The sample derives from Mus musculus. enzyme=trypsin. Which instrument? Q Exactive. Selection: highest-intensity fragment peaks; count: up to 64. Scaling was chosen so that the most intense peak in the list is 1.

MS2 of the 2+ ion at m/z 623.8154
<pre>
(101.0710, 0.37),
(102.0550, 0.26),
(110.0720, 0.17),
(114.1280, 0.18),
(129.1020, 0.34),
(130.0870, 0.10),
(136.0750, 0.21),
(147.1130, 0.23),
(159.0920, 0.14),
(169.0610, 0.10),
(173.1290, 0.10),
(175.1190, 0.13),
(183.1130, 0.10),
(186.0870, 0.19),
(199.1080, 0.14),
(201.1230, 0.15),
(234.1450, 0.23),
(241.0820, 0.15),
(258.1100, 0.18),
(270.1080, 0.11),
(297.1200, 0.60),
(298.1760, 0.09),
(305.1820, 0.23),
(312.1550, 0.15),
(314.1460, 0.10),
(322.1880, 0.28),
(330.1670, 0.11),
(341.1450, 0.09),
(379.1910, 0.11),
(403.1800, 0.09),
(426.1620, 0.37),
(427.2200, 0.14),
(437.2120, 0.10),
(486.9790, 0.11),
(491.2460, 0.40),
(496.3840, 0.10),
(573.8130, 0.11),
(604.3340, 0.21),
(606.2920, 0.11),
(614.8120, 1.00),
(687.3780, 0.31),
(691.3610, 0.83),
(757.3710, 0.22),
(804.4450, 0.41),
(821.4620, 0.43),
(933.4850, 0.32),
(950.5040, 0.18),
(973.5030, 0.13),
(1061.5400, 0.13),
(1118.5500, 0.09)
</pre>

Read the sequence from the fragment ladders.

Neutral mass 1245.616 Da (precursor m/z 623.8154, 2+).

The y-ion series, read from the C-terminus, with a start of 19.018 (water plus a proton):
y1 147.1130: +128.0952 = K
y2 234.1450: +87.0320 = S
y3 305.1820: +71.0370 = A
y? 491.2460: +186.0640 = a gap, perhaps W, or A + D, or E + G
y? 604.3340: +113.0880 = L/I
y? 691.3610: +87.0270 = S
y? 804.4450: +113.0840 = L/I
y? 933.4850: +129.0400 = E
y? 1061.5400: +128.0550 = Q
From the final y ion to the whole peptide (MH+): 185.08 = a gap, perhaps A + N, or G + Q

In the b series, reading runs from the N-terminus and begins at a proton (1.007):
b2 186.0870: +185.0797 = a gap, perhaps A + N, or G + Q
b3 314.1460: +128.0590 = Q

The steps fix (185.0797 Da)QELSL(186.0640 Da)ASK, where a mass stands for residues that they leave open. L stands for leucine or isoleucine, which have the same mass.

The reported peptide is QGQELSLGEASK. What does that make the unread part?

185.0797 Da is QG, whose residues add up to 185.080.
186.0640 Da is GE, whose residues add up to 186.064.
Calculated mass 1245.620 Da; observed 1245.616 Da.

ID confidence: confident, 99%
Fragment assignments:
a1	101.0710
imm(E)	102.0550
y1-H2O	129.1020
y1-NH3	130.0870
y1	147.1130
b2-NH3	169.0610
int. LS-CO	173.1290
int. LS-H2O	183.1130
b2	186.0870
int. LS	201.1230
y2	234.1450
int. QE	258.1100
b3-NH3	297.1200
y3	305.1820
int. ELS-H2O	312.1550
b3	314.1460
int. ELS	330.1670
b4-NH3	426.1620
y5	491.2460
y6	604.3340
precursor-H2O(2+)	614.8120
y7	691.3610
y8	804.4450
y9	933.4850
y10	1061.5400